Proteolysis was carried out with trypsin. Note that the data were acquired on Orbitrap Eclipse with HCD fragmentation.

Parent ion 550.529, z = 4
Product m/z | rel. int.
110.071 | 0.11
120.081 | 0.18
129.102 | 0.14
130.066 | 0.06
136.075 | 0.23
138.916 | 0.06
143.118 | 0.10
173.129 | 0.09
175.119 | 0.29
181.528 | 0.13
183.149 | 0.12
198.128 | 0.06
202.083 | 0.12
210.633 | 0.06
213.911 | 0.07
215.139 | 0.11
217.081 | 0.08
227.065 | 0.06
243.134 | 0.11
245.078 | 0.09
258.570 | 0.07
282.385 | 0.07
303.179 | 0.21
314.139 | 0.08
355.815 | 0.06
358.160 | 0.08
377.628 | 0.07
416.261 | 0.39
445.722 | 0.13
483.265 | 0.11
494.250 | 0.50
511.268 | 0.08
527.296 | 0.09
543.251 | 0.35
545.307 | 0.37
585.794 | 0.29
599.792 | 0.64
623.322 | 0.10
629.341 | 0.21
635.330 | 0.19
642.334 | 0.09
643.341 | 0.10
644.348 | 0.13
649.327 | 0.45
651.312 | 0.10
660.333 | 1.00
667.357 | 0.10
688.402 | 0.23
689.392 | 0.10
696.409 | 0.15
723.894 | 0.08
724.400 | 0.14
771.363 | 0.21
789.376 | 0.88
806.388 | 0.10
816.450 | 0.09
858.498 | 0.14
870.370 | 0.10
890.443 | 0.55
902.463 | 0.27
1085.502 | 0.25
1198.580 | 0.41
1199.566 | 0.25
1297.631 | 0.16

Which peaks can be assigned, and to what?
175.12 (y1) | 303.18 (y2) | 416.26 (y3) | 545.31 (y4) | 660.33 (y5) | 789.38 (y6) | 902.46 (y7) | 629.34 (b5) | 1085.50 (b9) | 543.25 (b9++) | 1198.58 (b10) | 599.79 (b10++) | 649.33 (b11++) | 527.30 (y4-H2O) | 771.36 (y6-H2O) | 215.14 (int. EL-CO) | 217.08 (int. DE-CO) | 227.07 (int. DE-H2O) | 243.13 (int. EL) | 245.08 (int. DE) | 358.16 (int. DEL) | 511.27 (int. YIHP) | 110.07 (imm(H)) | 136.08 (imm(Y))

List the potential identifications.
SKYIHPDDELVLEDELQR (prob. 99%)